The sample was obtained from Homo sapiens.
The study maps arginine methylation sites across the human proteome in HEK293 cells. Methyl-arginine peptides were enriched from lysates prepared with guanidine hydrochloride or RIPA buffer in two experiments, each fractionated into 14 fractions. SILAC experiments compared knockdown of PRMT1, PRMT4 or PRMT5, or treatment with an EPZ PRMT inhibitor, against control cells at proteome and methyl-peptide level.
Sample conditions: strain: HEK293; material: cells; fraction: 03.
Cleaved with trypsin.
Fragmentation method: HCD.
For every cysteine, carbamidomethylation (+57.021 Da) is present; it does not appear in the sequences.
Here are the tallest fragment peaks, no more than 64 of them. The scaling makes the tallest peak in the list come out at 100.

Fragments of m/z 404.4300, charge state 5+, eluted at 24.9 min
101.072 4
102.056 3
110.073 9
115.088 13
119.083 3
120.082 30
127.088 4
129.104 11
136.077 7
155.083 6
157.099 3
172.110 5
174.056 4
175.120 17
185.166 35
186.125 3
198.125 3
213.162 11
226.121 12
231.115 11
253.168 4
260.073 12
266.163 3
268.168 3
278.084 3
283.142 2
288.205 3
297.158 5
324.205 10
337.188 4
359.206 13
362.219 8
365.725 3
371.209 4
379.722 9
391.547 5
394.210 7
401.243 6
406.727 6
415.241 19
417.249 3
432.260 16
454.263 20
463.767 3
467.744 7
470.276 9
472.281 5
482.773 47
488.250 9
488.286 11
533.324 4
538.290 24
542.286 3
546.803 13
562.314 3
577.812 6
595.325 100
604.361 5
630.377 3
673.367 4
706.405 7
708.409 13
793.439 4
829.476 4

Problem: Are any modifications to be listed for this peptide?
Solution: No reportable modification.

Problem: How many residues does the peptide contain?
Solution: It has 19 residues.

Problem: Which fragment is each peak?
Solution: 101.07 imm(Q) | 110.07 imm(H) | 127.09 int PG-28 | 155.08 int PG | 175.12 y1 | 198.13 int PQ-28 | 226.12 int PQ | 266.16 b2 | 268.17 int PGL | 283.14 int PQG | 297.16 int PQA | 362.22 y6^2 | 371.21 b11^3 | 379.72 b7^2 | 394.21 int PQAP | 406.73 b8-17^2 | 415.24 b8^2 | 454.26 y8^2 | 463.77 b9^2 | 470.28 y4 | 482.77 y9^2 | 533.32 b5 | 538.29 y10-17^2 | 546.80 y10^2 | 595.33 y11^2 | 630.38 b6 | 706.41 y6-17 | 793.44 y7-17 | 829.48 b8

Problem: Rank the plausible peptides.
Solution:
* HKPGLPQAPQGPSPRPPTR, 99%

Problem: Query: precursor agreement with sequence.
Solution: Since the calculated m/z is 404.4267, the error works out to +8.2 ppm.

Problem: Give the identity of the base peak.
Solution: The identity of the m/z 595.325 peak is y11^2: the last 11 residues (PQGPSPRPPTR), charge 2+.

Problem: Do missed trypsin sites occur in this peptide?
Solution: No missed sites.

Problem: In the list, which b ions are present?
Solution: b2, b5, b6, b7, b8, b9 and b11.